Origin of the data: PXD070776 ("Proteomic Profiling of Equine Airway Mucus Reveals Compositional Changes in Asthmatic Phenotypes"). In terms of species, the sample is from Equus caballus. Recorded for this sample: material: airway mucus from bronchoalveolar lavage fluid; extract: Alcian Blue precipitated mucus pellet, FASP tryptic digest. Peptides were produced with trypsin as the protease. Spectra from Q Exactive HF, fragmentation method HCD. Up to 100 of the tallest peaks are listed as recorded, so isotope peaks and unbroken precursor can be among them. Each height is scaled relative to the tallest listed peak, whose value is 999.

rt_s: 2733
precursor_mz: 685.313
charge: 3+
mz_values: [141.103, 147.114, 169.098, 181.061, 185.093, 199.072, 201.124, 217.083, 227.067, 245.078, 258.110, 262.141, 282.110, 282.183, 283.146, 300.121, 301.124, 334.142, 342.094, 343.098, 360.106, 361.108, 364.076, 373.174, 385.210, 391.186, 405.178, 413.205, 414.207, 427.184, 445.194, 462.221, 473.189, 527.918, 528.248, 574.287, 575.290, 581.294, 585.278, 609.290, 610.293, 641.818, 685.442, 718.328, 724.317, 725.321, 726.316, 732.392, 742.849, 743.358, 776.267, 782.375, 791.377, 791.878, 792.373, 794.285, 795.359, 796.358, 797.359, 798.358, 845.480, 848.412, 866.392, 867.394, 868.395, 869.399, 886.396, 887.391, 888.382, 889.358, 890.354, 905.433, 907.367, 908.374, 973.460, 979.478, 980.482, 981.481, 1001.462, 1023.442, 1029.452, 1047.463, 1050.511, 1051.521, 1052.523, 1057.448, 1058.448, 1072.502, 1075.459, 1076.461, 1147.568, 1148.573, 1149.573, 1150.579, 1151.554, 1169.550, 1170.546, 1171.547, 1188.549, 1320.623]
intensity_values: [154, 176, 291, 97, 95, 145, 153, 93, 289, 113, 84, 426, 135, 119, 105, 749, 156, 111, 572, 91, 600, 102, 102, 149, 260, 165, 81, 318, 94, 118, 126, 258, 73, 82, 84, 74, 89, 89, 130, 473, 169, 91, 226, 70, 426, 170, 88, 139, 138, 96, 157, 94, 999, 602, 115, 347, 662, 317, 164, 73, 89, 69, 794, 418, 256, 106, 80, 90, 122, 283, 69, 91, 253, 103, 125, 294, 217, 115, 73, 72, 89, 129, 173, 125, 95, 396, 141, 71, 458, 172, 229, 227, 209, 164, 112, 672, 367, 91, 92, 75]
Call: EDDLPSDLPALAADFAEDK and a sodium ion in place of a proton (+21.982 Da), position not fixed by the fragments (confidence 90%)
Protein match: Albumin (ALB, P35747); Taxon: Equus caballus; Observed mass: 2052.917 Da
Peak identities:
141.103  int PA-28
147.114  y1
169.098  int PA
185.093  int PS
217.083  a2
227.067  b2-18
245.078  b2
258.110  int AAD
262.141  y2
282.183  int LPA
334.142  int ADF
342.094  b3-18
343.098  b3-18 13C
360.106  b3
361.108  b3 13C
373.174  y3-18
391.186  y3
405.178  int AADF
413.205  int DLPS
414.207  int DLPS 13C
445.194  y4-17
462.221  y4
473.189  b4
574.287  y11^2
609.290  y5
610.293  y5 13C
724.317  y6
725.321  y6 13C
742.849  y14^2
776.267  b7-18
782.375  y15-18^2
791.377  y15^2
791.878  y15^2 13C
792.373  y15^2 13C2
794.285  b7
795.359  y7
796.358  y7 13C
797.359  y7 13C2
798.358  y7 13C3
866.392  y8
867.394  y8 13C
868.395  y8 13C2
869.399  y8 13C3
889.358  b8-18
890.354  b8-18 13C
905.433  y17^2
907.367  b8
908.374  b8 13C
979.478  y9
980.482  y9 13C
981.481  y9 13C2
1047.463  a10
1050.511  y10
1051.521  y10 13C
1052.523  y10 13C2
1057.448  b10-18
1058.448  b10-18 13C
1075.459  b10
1076.461  b10 13C
1147.568  y11
1148.573  y11 13C
1149.573  y11 13C2
1150.579  y11 13C3
1188.549  b11